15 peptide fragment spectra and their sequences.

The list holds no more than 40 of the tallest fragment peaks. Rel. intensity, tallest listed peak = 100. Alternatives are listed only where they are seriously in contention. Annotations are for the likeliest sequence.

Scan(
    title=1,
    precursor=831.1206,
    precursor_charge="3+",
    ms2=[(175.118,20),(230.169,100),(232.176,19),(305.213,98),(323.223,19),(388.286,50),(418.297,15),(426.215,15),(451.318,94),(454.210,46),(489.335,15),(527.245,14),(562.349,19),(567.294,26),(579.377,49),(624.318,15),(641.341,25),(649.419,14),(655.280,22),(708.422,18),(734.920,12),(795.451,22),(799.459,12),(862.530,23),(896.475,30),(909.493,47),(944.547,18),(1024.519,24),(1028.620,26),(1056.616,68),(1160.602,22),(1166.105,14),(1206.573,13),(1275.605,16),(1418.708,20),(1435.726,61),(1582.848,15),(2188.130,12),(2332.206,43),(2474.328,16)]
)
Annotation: [(451.318, "y1"), (579.377, "y2"), (708.422, "y3"), (795.451, "y4"), (909.493, "y5"), (1024.519, "y6"), (1435.726, "y11"), (454.210, "b1"), (567.294, "b2"), (624.318, "b3"), (1056.616, "b4"), (1582.848, "b10"), (562.349, "y2-NH3"), (1418.708, "y11-NH3"), (426.215, "a1"), (1028.620, "a4"), (527.245, "PGGSLD internal"), (305.213, "cleaved tag")]
Interpretation: [+304.2071]-C[+45.9877]IGK[+304.2071]PGGSLDNSEQK[+304.2071]
P(correct): 0.90
From protein: Mitochondrial import inner membrane translocase subunit Tim13 (Timm13, P62075)
Protein positions: 50-64

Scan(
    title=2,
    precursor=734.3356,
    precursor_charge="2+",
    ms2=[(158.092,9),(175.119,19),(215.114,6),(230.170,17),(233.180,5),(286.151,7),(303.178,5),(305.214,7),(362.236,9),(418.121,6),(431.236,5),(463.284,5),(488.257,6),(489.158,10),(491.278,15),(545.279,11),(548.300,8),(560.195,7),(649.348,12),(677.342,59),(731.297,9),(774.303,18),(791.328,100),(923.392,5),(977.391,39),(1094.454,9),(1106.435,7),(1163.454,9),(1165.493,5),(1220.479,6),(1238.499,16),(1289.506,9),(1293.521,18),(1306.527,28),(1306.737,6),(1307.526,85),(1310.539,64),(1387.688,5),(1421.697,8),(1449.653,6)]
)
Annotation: [(175.119, "y1"), (303.178, "y3"), (431.236, "y5"), (488.257, "y6"), (545.279, "y7"), (791.328, "y9"), (977.391, "y11"), (1106.435, "y12"), (362.236, "b1"), (491.278, "b2"), (548.300, "b3"), (677.342, "b4"), (923.392, "b6"), (1094.454, "b9"), (1165.493, "b10"), (158.092, "y1-NH3"), (215.114, "y2-NH3"), (286.151, "y3-NH3"), (774.303, "y9-NH3"), (463.284, "a2"), (649.348, "a4"), (418.121, "PC[+45.9877]GGG internal"), (489.158, "PC[+45.9877]GGGA internal"), (305.214, "cleaved tag")]
Interpretation: [+304.2071]-GEGEPC[+45.9877]GGGAAGR
P(correct): 0.90
From protein: Insulin-like growth factor-binding protein 7 (Igfbp7, Q61581)
Protein positions: 65-77

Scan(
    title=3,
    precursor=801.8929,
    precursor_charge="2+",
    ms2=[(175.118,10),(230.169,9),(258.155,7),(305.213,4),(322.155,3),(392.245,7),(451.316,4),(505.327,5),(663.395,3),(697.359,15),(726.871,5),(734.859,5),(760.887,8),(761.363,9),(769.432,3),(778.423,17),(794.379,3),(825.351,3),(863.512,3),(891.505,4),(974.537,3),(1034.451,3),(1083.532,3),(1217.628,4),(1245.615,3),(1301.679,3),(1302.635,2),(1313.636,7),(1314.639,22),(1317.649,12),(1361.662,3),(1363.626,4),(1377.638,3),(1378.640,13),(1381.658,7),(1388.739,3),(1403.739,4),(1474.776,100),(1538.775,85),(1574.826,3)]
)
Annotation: [(175.118, "y1"), (322.155, "y2"), (825.351, "y6"), (392.245, "b1"), (505.327, "b2"), (663.395, "b4"), (778.423, "b5"), (891.505, "b6"), (258.155, "y2-CH4SO"), (1034.451, "y9-CH4SO"), (974.537, "b7-CH4SO"), (1217.628, "b9-CH4SO"), (863.512, "a6"), (305.213, "cleaved tag")]
Interpretation: [+304.2071]-SLGTDLM[+15.9949]NEM[+15.9949]R
P(correct): 0.90
PTMs: a TMTpro tag on the N-terminus, oxidation on M7 and oxidation on M10
From protein: Integrin beta-1 (Itgb1, P09055)
Protein positions: 164-174

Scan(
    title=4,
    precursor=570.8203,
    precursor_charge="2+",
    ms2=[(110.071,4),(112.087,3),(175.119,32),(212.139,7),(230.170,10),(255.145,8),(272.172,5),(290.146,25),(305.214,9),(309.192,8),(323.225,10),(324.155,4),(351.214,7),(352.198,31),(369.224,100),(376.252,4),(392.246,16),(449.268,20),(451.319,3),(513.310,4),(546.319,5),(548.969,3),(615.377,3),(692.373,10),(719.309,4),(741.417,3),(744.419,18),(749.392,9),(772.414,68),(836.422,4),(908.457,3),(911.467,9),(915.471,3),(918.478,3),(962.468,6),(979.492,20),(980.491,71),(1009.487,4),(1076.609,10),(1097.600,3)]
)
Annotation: [(175.119, "y1"), (272.172, "y2"), (369.224, "y3"), (692.373, "y6"), (749.392, "y7"), (392.246, "b1"), (449.268, "b2"), (546.319, "b3"), (772.414, "b5"), (255.145, "y2-NH3"), (351.214, "y3-H2O"), (352.198, "y3-NH3"), (744.419, "a5"), (324.155, "PPE internal"), (112.087, "imm. R-NH3"), (305.214, "cleaved tag")]
Interpretation: [+304.2071]-SGPPEPPR
P(correct): 0.99
PTMs: a TMTpro tag on the N-terminus
From protein: WAS/WASL-interacting protein family member 1 (Wipf1, Q8K1I7)
Protein positions: 160-167

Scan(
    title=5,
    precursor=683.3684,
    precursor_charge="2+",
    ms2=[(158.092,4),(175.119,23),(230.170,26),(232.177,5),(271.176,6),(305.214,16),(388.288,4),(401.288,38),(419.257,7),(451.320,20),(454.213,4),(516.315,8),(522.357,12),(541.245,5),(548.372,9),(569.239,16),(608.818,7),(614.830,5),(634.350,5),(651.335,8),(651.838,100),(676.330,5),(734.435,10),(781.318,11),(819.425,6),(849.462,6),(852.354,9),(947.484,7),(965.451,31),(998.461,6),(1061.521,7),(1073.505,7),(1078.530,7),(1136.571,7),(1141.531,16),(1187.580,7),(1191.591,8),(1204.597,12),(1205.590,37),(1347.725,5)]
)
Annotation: [(175.119, "y1"), (401.288, "y3"), (516.315, "y4"), (819.425, "y7"), (947.484, "y8"), (419.257, "b1"), (634.350, "b3"), (965.451, "b6"), (1078.530, "b7"), (158.092, "y1-NH3"), (271.176, "y2-NH3"), (305.214, "cleaved tag")]
Interpretation: [+304.2071]-NQSSEDILR
P(correct): 0.99
PTMs: a TMTpro tag on the N-terminus

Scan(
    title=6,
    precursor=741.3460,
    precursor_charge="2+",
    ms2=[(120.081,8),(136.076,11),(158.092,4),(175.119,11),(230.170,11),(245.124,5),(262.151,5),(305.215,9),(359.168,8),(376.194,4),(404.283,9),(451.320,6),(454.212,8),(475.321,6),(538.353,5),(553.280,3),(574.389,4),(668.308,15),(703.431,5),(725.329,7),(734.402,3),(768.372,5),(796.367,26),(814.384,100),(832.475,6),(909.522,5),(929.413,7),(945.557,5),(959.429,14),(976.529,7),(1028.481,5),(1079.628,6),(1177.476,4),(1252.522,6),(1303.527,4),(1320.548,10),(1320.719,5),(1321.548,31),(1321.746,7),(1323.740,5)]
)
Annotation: [(175.119, "y1"), (262.151, "y2"), (376.194, "y3"), (814.384, "y7"), (929.413, "y8"), (1028.481, "y9"), (454.212, "b1"), (553.280, "b2"), (668.308, "b3"), (725.329, "b4"), (796.367, "b5"), (959.429, "b6"), (158.092, "y1-NH3"), (245.124, "y2-NH3"), (359.168, "y3-NH3"), (768.372, "a5"), (120.081, "imm. F"), (136.076, "imm. Y"), (305.215, "cleaved tag")]
Interpretation: [+304.2071]-C[+45.9877]VDGAYFNSR
P(correct): 0.90
From protein: Sushi-repeat-containing protein SRPX (Srpx, Q9R0M3)
Protein positions: 133-142

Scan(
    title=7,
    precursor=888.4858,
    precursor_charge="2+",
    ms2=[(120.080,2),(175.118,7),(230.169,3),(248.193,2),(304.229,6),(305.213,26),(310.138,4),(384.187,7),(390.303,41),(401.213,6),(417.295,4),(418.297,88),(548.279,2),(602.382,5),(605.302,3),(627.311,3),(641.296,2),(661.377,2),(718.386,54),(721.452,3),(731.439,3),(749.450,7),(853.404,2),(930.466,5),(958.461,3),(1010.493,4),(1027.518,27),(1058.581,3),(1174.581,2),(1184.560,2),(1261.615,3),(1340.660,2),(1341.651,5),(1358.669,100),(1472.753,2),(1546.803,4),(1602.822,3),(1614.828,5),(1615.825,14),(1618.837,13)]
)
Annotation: [(175.118, "y1"), (401.213, "y3"), (548.279, "y4"), (605.302, "y5"), (718.386, "y6"), (930.466, "y8"), (1027.518, "y9"), (1174.581, "y10"), (1261.615, "y11"), (1358.669, "y12"), (418.297, "b1"), (602.382, "b3"), (749.450, "b4"), (1058.581, "b7"), (384.187, "y3-NH3"), (1010.493, "y9-NH3"), (1340.660, "y12-H2O"), (1341.651, "y12-NH3"), (731.439, "b4-H2O"), (390.303, "a1"), (721.452, "a4"), (310.138, "PPD internal"), (627.311, "PPDLGF internal"), (120.080, "imm. F"), (305.213, "cleaved tag")]
Interpretation: [+304.2071]-IPSFPPDLGFPER
P(correct): 0.99
PTMs: a TMTpro tag on the N-terminus
From protein: NADH dehydrogenase [ubiquinone] 1 beta subcomplex subunit 7 (Ndufb7, Q9CR61)
Protein positions: 22-34

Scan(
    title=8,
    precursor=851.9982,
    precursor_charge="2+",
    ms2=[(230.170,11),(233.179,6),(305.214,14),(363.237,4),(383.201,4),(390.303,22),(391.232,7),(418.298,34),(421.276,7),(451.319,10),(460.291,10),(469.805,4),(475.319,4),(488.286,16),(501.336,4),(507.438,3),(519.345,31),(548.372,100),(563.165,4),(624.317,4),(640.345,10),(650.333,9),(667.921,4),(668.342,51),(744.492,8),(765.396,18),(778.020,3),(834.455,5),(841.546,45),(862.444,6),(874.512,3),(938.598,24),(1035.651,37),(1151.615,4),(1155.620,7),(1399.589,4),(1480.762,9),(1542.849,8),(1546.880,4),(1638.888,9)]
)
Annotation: [(451.319, "y1"), (548.372, "y2"), (744.492, "y4"), (841.546, "y5"), (421.276, "y5 2+"), (938.598, "y6"), (469.805, "y6 2+"), (1035.651, "y7"), (418.298, "b1"), (519.345, "b2"), (668.342, "b3"), (765.396, "b4"), (862.444, "b5"), (1155.620, "b8"), (501.336, "b2-H2O"), (650.333, "b3-H2O"), (390.303, "a1"), (640.345, "a3"), (834.455, "a5"), (391.232, "PPPV internal"), (488.286, "PPPPV internal"), (305.214, "cleaved tag")]
Interpretation: [+304.2071]-ITC[+45.9877]PPPPVPK[+304.2071]
P(correct): 0.90

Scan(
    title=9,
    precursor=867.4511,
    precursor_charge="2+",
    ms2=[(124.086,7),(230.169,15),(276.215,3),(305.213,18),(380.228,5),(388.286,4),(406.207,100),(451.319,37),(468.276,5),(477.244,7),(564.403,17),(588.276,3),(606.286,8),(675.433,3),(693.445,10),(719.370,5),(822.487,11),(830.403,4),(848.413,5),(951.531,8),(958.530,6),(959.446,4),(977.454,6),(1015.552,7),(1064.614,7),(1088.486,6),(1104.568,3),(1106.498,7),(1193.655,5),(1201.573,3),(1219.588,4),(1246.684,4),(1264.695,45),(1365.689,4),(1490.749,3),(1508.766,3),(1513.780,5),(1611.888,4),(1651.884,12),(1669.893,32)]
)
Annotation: [(451.319, "y1"), (564.403, "y2"), (693.445, "y3"), (822.487, "y4"), (951.531, "y5"), (1064.614, "y6"), (1193.655, "y7"), (675.433, "y3-H2O"), (305.213, "cleaved tag")]
Interpretation: [+304.2071]-C[+45.9877]SELEEELK[+304.2071]
P(correct): 0.90
From protein: Tropomyosin alpha-3 chain (Tpm3, P21107)
Protein positions: 191-199

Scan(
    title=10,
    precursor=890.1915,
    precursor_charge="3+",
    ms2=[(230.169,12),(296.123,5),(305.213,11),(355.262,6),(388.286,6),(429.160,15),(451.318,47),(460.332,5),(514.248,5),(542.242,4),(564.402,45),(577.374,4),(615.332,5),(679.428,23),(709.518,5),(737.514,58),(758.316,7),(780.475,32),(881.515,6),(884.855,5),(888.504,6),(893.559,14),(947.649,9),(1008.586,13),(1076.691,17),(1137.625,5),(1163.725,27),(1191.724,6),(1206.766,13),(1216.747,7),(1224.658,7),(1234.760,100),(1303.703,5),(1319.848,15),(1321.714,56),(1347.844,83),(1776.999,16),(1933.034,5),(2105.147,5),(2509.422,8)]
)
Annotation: [(451.318, "y1"), (564.402, "y2"), (679.428, "y3"), (780.475, "y4"), (893.559, "y5"), (1008.586, "y6"), (1137.625, "y7"), (1224.658, "y8"), (1321.714, "y9"), (737.514, "b1"), (947.649, "b3"), (1076.691, "b4"), (1163.725, "b5"), (1234.760, "b6"), (1347.844, "b7"), (888.504, "b11 2+"), (2105.147, "b14"), (1303.703, "y9-H2O"), (1216.747, "b6-H2O"), (709.518, "a1"), (1206.766, "a6"), (1319.848, "a7"), (429.160, "PSED internal"), (542.242, "PSEDL internal"), (305.213, "cleaved tag")]
Interpretation: [+304.2071]-K[+304.2071]PLESALPSEDLTDLK[+304.2071]
P(correct): 0.99
PTMs: a TMTpro tag on the N-terminus, a TMTpro tag on K1 and a TMTpro tag on K16
From protein: Ryanodine receptor 2 (Ryr2, E9Q401)
Protein positions: 4351-4366

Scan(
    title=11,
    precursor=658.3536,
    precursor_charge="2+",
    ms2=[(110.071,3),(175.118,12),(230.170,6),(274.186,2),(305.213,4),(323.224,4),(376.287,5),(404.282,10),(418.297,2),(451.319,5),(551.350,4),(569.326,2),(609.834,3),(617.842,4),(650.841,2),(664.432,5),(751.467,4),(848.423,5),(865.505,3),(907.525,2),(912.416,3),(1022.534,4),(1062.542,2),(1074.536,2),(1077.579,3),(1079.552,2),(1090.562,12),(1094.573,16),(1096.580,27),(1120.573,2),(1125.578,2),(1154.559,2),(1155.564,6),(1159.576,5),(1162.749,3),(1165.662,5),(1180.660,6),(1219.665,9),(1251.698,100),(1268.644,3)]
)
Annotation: [(175.118, "y1"), (912.416, "y7"), (404.282, "b1"), (551.350, "b2"), (664.432, "b3"), (751.467, "b4"), (865.505, "b5"), (848.423, "y7-CH4SO"), (1077.579, "b7-CH4SO"), (376.287, "a1"), (305.213, "cleaved tag")]
Interpretation: [+304.2071]-VFLSNM[+15.9949]ER
P(correct): 0.90
PTMs: a TMTpro tag on the N-terminus and oxidation on M6
From protein: Inositol monophosphatase 2 (Impa2, Q91UZ5)
Protein positions: 187-194

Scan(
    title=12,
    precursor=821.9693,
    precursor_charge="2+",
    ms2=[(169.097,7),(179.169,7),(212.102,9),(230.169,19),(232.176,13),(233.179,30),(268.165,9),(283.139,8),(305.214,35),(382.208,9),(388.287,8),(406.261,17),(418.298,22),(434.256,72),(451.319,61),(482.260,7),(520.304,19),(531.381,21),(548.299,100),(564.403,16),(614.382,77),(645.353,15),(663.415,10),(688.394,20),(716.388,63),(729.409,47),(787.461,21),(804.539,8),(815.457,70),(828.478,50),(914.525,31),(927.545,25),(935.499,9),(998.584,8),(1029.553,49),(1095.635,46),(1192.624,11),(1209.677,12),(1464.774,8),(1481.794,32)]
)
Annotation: [(451.319, "y1"), (614.382, "y2"), (729.409, "y3"), (828.478, "y4"), (927.545, "y5"), (998.584, "y6"), (1095.635, "y7"), (1209.677, "y8"), (434.256, "b1"), (548.299, "b2"), (645.353, "b3"), (716.388, "b4"), (815.457, "b5"), (914.525, "b6"), (1029.553, "b7"), (1192.624, "b8"), (406.261, "a1"), (520.304, "a2"), (688.394, "a4"), (787.461, "a5"), (169.097, "PA internal"), (212.102, "NP internal"), (268.165, "PAV internal"), (283.139, "NPA internal"), (382.208, "NPAV internal"), (482.260, "PAVVD internal"), (305.214, "cleaved tag")]
Interpretation: [+304.2071]-ENPAVVDYK[+304.2071]
P(correct): 0.99
PTMs: a TMTpro tag on the N-terminus and a TMTpro tag on K9
From protein: Complement component C6 (C6, E9Q6D8)
Protein positions: 478-486

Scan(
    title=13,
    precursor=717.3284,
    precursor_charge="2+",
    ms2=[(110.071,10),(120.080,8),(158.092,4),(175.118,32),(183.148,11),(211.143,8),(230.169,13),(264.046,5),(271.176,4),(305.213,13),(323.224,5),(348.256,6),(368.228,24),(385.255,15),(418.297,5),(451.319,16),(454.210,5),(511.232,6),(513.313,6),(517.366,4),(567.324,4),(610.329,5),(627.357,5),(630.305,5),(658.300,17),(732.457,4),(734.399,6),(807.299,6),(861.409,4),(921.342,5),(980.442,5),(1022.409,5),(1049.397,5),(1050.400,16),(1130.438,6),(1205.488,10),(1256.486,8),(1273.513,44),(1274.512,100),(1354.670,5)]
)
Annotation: [(175.118, "y1"), (385.255, "y3"), (513.313, "y4"), (627.357, "y5"), (980.442, "y8"), (454.210, "b1"), (511.232, "b2"), (658.300, "b3"), (807.299, "b4"), (921.342, "b5"), (1049.397, "b6"), (158.092, "y1-NH3"), (271.176, "y2-NH3"), (368.228, "y3-NH3"), (610.329, "y5-NH3"), (630.305, "a3"), (120.080, "imm. F"), (305.213, "cleaved tag")]
Interpretation: [+304.2071]-C[+45.9877]GFC[+45.9877]NQPIR
P(correct): 0.90
From protein: Transforming growth factor beta-1-induced transcript 1 protein (Tgfb1i1, Q62219)
Protein positions: 287-295

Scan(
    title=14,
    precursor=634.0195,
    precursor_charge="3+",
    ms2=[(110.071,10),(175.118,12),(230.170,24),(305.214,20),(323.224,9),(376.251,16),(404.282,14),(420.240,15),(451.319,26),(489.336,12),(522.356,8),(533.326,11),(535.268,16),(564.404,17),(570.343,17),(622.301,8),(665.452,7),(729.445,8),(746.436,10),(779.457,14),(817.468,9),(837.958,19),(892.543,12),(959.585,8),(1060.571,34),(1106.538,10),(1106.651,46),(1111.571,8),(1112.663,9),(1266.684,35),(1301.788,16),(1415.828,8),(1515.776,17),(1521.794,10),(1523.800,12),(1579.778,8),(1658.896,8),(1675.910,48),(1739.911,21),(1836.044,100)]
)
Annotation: [(451.319, "y1"), (564.404, "y2"), (665.452, "y3"), (420.240, "b1"), (535.268, "b2"), (622.301, "b3"), (959.585, "y6-CH4SO"), (1301.788, "y9-CH4SO"), (305.214, "cleaved tag")]
Interpretation: [+304.2071]-DDSVRPNM[+15.9949]TLK[+304.2071]
P(correct): 0.90
PTMs: a TMTpro tag on the N-terminus, oxidation on M8 and a TMTpro tag on K11
From protein: Intermembrane lipid transfer protein VPS13C (Vps13c, Q8BX70)
Protein positions: 2091-2101

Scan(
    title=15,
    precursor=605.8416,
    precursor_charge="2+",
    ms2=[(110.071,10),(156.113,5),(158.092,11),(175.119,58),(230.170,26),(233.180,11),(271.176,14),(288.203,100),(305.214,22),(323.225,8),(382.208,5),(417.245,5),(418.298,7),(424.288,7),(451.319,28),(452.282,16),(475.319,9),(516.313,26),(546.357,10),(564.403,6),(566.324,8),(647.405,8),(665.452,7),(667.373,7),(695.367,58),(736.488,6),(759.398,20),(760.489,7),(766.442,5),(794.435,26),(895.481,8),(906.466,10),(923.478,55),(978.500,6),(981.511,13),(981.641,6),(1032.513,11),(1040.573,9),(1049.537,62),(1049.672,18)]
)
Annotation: [(175.119, "y1"), (288.203, "y2"), (417.245, "y3"), (516.313, "y4"), (759.398, "y7"), (452.282, "b1"), (566.324, "b3"), (695.367, "b4"), (794.435, "b5"), (923.478, "b6"), (158.092, "y1-NH3"), (271.176, "y2-NH3"), (424.288, "a1"), (667.373, "a4"), (766.442, "a5"), (895.481, "a6"), (305.214, "cleaved tag")]
Interpretation: [+304.2071]-FGGEVELR
P(correct): 0.99
PTMs: a TMTpro tag on the N-terminus
From protein: Ribose-5-phosphate isomerase (Rpia, P47968)
Protein positions: 226-233

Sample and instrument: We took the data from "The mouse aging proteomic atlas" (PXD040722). Taxonomy: Mus musculus. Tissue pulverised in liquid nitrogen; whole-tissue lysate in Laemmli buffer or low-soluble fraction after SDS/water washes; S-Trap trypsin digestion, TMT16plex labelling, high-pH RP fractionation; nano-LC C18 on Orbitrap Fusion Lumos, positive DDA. Proteins were cut into peptides with trypsin. The experiment used Orbitrap Fusion Lumos as its mass spectrometer.